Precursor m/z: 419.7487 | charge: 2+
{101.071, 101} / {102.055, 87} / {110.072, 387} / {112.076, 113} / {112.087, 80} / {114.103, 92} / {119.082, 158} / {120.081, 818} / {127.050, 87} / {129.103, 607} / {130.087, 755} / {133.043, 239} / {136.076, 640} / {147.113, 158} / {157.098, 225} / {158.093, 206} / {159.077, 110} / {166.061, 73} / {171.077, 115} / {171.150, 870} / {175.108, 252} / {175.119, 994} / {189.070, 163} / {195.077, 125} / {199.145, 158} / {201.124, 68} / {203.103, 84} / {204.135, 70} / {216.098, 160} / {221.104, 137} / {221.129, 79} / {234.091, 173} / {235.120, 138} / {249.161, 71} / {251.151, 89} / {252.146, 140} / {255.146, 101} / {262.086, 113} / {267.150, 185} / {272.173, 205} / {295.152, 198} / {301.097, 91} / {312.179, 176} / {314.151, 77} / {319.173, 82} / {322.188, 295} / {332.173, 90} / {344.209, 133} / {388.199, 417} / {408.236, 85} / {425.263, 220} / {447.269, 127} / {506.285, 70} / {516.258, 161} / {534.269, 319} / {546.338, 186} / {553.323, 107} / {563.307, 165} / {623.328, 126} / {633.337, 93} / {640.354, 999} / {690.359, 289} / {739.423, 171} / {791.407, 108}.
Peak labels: y1 +R = 175.119 | y2 +H = 312.179 | y3 +L = 425.263 | y4 +Q = 553.323 | y5 +S = 640.354 | y6 +V = 739.423 | b2 +VV = 199.145 | y1-NH3 = 158.093 | y2-NH3 = 295.152 | y3-NH3 = 408.236 | y5-NH3 = 623.328 | a2 = 171.150 | immonium Q = 101.071 | immonium H = 110.072 | immonium R-NH3 = 112.087
Putative peptide: VVSQLHR
Confidence: 99%
Not ruled out: -
PTMs: none
Share of listed intensity explained: 34%
Protein match: DNA-directed RNA polymerase subunit beta (rpoB, Q8RHI6)
Observed mass: 837.483 Da

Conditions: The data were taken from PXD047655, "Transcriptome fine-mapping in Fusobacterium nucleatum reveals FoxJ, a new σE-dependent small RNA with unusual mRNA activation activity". Taxonomy: Fusobacterium nucleatum subsp. nucleatum ATCC 23726. Digest: trypsin. Instrument: Orbitrap Fusion (fragmentation by HCD).